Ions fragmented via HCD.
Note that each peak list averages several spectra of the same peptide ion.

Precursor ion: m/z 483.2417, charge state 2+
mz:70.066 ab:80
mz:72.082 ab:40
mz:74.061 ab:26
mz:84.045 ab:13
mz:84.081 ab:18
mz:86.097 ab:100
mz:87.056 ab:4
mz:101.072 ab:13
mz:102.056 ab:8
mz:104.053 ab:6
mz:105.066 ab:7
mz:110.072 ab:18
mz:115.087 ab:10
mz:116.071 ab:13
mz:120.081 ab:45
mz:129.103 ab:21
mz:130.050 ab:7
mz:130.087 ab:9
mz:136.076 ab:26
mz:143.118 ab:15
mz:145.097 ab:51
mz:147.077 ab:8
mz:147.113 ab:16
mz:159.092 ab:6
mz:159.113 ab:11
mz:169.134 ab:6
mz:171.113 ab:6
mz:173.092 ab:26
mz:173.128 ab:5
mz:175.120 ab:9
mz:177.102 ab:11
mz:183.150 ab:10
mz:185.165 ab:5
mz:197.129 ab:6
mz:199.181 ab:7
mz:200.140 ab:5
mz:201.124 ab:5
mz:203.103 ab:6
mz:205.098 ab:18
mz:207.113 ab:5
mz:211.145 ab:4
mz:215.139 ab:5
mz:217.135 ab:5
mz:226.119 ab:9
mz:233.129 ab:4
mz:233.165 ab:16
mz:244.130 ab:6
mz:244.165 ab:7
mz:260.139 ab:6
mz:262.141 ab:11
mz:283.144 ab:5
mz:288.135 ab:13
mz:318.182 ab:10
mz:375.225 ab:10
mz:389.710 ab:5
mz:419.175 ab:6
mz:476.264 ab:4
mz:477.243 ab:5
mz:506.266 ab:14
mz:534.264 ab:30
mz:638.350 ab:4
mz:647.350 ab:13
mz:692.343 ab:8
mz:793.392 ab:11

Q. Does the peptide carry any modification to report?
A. No modification to report.

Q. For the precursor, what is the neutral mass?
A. Using (m/z − 1.00728) × 2, the mass is 964.469 Da.

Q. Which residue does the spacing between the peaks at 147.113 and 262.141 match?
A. Observed difference: 115.028. Matching residue: aspartate (D). Residue mass: 115.027.

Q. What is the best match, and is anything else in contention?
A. TATWMLDK
Conf.: high, 99%

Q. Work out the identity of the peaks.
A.
- imm L/I, 86.097
- a2, 145.097
- a1, 74.061
- b2, 173.092
- y1-H2O, 129.103
- imm K-NH3, 84.081
- y1, 147.113
- y4, 506.266
- y2, 262.141
- y6, 793.392
- y3, 375.225
- y1-NH3, 130.087
- y5, 692.343
- imm W, 159.092
- imm M, 104.053
- y2-H2O, 244.130
- internal TWM, 419.175

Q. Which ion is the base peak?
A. Peak m/z 86.097 -> imm L/I: the immonium ion of leucine or isoleucine.

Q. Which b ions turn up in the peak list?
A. b2.

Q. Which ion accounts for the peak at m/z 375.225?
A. m/z 375.225 = y3; the last 3 residues (LDK), charge 1+.

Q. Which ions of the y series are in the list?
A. y1, y2, y3, y4, y5 and y6.